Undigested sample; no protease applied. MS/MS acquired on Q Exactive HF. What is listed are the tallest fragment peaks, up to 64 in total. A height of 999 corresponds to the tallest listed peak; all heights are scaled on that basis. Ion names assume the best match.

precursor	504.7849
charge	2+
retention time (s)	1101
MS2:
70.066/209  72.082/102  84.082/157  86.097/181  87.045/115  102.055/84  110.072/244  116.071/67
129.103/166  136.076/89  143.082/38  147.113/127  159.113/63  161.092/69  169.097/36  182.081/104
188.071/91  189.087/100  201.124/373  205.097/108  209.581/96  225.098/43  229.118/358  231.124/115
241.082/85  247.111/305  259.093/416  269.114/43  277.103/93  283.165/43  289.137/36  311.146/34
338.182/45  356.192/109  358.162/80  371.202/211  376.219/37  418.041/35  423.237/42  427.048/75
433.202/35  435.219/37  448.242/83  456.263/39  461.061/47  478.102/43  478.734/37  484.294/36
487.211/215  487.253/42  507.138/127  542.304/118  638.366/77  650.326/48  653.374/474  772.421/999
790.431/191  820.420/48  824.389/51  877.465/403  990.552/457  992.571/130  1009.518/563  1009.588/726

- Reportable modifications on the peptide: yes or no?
  Nope.

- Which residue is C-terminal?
  Leucine or isoleucine [L/I].

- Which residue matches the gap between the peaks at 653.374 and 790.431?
  The two peaks differ by 137.057; this matches histidine (H), residue mass 137.059.

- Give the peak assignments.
  70.066 imm. P, 72.082 imm. V, 84.082 imm. K-17, 86.097 imm. L/I, 110.072 imm. H, 201.124 y2-18, 338.182 y3-18, 356.192 y3, 371.202 b3, 484.294 y4, 638.366 y6, 653.374 b6, 772.421 b7-18, 790.431 b7, 877.465 b8

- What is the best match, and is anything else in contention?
  RVDGPKHSL, 0.99

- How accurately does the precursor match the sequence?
  Calc. m/z 504.7829, error +4.0 ppm.

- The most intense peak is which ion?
  The signal at m/z 772.421 corresponds to b7-18, namely the first 7 residues (RVDGPKH), charge 1+ after loss of water.

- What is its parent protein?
  Ras-related GTP-binding protein A (RRAGA, Q7L523), residues 302 to 310.

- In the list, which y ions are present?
  y3, y4 and y6.